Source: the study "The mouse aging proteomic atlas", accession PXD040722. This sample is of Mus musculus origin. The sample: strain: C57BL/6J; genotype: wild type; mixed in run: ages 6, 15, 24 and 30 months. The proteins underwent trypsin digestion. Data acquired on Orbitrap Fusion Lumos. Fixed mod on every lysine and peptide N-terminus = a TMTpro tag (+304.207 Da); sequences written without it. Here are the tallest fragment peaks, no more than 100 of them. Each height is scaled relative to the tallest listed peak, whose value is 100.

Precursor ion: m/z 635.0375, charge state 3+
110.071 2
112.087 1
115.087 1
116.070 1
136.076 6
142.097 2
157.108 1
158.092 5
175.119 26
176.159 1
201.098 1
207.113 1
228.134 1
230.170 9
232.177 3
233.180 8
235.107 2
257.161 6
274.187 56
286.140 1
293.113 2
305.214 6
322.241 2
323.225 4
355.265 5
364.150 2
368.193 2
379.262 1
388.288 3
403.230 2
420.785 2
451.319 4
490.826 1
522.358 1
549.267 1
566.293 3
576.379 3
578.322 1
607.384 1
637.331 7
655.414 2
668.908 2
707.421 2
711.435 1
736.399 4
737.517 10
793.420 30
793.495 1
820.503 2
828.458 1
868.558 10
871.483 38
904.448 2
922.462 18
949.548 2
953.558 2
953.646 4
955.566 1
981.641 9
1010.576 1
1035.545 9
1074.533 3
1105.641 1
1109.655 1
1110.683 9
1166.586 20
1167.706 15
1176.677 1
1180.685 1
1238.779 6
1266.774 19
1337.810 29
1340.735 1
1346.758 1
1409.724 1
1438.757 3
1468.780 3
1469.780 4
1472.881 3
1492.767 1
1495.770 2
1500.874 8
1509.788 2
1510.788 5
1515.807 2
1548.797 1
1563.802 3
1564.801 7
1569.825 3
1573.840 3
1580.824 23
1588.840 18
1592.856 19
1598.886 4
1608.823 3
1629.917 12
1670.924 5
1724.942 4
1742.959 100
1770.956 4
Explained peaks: imm(R-NH3) at 112.087 | imm(Y) at 136.076 | y1-H2O at 157.108 | y1-NH3 at 158.092 | y1 at 175.119 | int AY-CO at 207.113 | int GVA at 228.134 | int AY at 235.107 | y2-NH3 at 257.161 | y2 at 274.187 | int EGV at 286.140 | int YE at 293.113 | tag ion at 305.214 | int AYE at 364.150 | y3 at 403.230 | y4-NH3 at 549.267 | y4 at 566.293 | y5 at 637.331 | y6 at 736.399 | b1 at 737.517 | y7 at 793.420 | b2 at 868.558 | y8-H2O at 904.448 | y8 at 922.462 | a3 at 953.646 | b3 at 981.641 | y9 at 1035.545 | b4 at 1110.683 | y10 at 1166.586 | b5 at 1167.706 | a6 at 1238.779 | b6 at 1266.774 | b7 at 1337.810 | a8 at 1472.881 | b8 at 1500.874 | b9 at 1629.917
Putative IDs:
  KMIEGVAYEVR | very strong, 99%
Molecular formula: C73[13C]14H145N17[15N]4O23S | Mass error: +0.7 ppm | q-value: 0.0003 | Protein's organism: Mus musculus | Measured neutral mass: 1902.091 Da